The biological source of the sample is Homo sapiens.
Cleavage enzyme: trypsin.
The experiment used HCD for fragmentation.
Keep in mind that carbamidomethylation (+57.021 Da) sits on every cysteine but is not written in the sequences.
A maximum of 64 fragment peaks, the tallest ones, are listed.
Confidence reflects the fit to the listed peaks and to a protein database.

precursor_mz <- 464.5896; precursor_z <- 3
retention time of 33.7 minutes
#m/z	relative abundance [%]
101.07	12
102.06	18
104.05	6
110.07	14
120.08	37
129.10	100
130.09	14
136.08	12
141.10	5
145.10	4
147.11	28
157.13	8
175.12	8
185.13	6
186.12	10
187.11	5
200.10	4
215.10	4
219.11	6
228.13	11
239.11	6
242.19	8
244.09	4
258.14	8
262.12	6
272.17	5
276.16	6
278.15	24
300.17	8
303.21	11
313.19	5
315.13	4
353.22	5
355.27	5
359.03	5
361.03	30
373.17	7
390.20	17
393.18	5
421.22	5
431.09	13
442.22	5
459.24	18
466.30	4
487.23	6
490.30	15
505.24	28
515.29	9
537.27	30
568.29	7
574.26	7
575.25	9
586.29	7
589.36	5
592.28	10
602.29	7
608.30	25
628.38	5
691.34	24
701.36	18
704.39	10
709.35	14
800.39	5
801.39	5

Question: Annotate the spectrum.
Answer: 101.07 -> imm. Q; 102.06 -> imm. E; 120.08 -> imm. F; 129.10 -> y1-H2O; 130.09 -> y1-NH3; 147.11 -> y1; 242.19 -> b2; 258.14 -> y2-H2O; 276.16 -> y2; 313.19 -> IAQ internal; 355.27 -> b3; 373.17 -> y3-NH3; 390.20 -> y3; 537.27 -> y4; 608.30 -> y5; 691.34 -> y6-H2O; 709.35 -> y6

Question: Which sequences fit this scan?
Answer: LKIAQETAFNEK - 0.99